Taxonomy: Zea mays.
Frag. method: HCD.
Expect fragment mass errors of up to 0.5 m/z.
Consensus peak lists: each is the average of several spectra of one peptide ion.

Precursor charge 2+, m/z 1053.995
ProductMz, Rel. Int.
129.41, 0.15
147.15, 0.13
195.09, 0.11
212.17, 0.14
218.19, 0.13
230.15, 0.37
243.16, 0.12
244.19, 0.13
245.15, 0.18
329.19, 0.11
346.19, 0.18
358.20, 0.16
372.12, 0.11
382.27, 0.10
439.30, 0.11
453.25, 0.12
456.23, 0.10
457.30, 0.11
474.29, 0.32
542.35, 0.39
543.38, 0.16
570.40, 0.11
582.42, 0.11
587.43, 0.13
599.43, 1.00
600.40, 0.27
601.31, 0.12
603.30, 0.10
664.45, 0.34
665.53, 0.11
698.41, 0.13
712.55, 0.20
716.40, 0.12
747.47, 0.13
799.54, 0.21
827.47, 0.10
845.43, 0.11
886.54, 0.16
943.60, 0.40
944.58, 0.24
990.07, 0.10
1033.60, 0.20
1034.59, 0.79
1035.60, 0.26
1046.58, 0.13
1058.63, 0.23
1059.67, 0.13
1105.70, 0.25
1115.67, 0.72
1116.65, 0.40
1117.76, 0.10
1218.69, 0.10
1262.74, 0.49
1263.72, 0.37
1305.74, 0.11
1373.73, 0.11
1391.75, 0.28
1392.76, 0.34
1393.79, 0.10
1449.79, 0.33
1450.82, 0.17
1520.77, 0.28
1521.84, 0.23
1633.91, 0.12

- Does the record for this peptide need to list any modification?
  No, none to report.

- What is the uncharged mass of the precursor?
  Neutral mass = 2 × (m/z − 1.00728) = 2105.975 Da.

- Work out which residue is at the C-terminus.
  Lysine, symbol K.

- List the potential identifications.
  TQDELEEFGDGSSIGPNLAK
Confidence: high
Other candidates: n/a

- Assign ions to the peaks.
  147.15 -> y1, 218.19 -> y2, 542.35 -> y5, 599.43 -> y6, 712.55 -> y7, 799.54 -> y8, 886.54 -> y9, 943.60 -> y10, 1058.63 -> y11, 1115.67 -> y12, 1262.74 -> y13, 1391.75 -> y14, 1520.77 -> y15, 1633.91 -> y16, 230.15 -> b2, 474.29 -> b4, 587.43 -> b5, 716.40 -> b6, 845.43 -> b7, 582.42 -> y6-17, 1373.73 -> y14-18, 212.17 -> b2-18, 456.23 -> b4-18, 457.30 -> b4-17, 570.40 -> b5-17, 698.41 -> b6-18, 827.47 -> b7-18, 543.38 -> y5 isotope, 600.40 -> y6 isotope, 944.58 -> y10 isotope, 1059.67 -> y11 isotope, 1116.65 -> y12 isotope, 1263.72 -> y13 isotope, 1521.84 -> y15 isotope

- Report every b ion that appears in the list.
  b2, b4, b5, b6 and b7.

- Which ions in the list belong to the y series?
  y1, y2, y5, y6, y7, y8, y9, y10, y11, y12, y13, y14, y15 and y16.

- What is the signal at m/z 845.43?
  The peak at m/z 845.43 is the ion b7, which here means the first 7 residues (TQDELEE), charge 1+.